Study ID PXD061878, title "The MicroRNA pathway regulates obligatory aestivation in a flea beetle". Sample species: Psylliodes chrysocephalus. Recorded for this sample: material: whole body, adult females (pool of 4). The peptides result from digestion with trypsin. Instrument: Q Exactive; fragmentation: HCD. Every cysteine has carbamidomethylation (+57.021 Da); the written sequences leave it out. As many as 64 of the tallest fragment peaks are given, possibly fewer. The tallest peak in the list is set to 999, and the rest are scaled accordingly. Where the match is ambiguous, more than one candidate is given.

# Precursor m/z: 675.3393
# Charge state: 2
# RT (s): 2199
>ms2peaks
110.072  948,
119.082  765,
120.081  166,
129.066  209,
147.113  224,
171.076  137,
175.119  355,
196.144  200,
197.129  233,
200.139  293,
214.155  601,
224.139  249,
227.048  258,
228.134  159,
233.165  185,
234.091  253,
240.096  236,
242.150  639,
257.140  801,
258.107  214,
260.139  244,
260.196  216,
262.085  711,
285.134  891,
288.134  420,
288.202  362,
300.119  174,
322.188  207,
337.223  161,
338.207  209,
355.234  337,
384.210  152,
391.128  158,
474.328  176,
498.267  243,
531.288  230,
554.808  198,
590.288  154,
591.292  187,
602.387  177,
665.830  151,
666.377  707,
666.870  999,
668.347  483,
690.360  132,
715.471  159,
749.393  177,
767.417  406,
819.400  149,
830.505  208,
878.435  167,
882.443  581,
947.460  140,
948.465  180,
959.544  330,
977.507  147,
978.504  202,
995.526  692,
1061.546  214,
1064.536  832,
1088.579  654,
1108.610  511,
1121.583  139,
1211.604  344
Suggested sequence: TCEEDIQTIIK, probable, 90%
Mods: only the fixed ones; Molecular formula: C56H96N14O22S; Calculated mass: 1348.6544 Da; Precursor mass error: +7.1 ppm; Intensity explained: 15%; Cleavages seen: 8 of 10; From protein: 26S proteasome regulatory subunit 7 (PSYICH_LOCUS1167, A0A9P0CI22); Protein positions: 48-58; Organism: Psylliodes chrysocephalus
Matched peaks:
y1: 147.113
y2: 260.196
y4: 474.328
y5: 602.387
y6: 715.471
y7: 830.505
y8: 959.544
y9: 1088.579
b2: 262.085
b3: 391.128
a2: 234.091